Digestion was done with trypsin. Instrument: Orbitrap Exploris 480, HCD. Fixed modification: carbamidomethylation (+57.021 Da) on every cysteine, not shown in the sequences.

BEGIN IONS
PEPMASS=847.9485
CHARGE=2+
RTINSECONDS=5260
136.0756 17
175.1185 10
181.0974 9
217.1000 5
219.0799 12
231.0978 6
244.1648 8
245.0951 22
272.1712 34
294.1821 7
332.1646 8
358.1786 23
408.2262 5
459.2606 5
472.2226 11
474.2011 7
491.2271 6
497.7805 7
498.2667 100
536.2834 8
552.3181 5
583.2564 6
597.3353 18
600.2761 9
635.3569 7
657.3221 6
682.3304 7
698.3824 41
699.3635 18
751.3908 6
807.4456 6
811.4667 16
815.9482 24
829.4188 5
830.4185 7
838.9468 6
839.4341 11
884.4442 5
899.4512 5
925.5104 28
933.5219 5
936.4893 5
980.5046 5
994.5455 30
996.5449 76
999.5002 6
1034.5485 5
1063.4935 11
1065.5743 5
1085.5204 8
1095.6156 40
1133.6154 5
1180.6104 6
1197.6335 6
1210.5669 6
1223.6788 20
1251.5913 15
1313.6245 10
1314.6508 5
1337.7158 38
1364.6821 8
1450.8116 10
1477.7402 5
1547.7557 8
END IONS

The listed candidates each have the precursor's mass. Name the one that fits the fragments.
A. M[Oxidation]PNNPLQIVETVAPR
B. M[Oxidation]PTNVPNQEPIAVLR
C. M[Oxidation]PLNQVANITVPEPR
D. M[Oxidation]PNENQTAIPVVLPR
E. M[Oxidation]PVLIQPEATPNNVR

The answer is M[Oxidation]PLNQVANITVPEPR, option C. Ion matches (b and y): 4 for A, 3 for B, 17 for C, 4 for D and 4 for E.

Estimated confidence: 0.99
Assigned peaks:
175.1185: y1
181.0974: b2-CH4SO
217.1000: a2
245.0951: b2
272.1712: y2
294.1821: b3-CH4SO
358.1786: b3
408.2262: b4-CH4SO
472.2226: b4
498.2667: y4
536.2834: b5-CH4SO
583.2564: b5-NH3
597.3353: y5
600.2761: b5
698.3824: y6
811.4667: y7
815.9482: parent-CH4SO++
838.9468: parent-H2O++
839.4341: parent-NH3++
925.5104: y8
996.5449: y9
1095.6156: y10
1180.6104: b11-NH3
1197.6335: b11
1223.6788: y11
1337.7158: y12
1450.8116: y13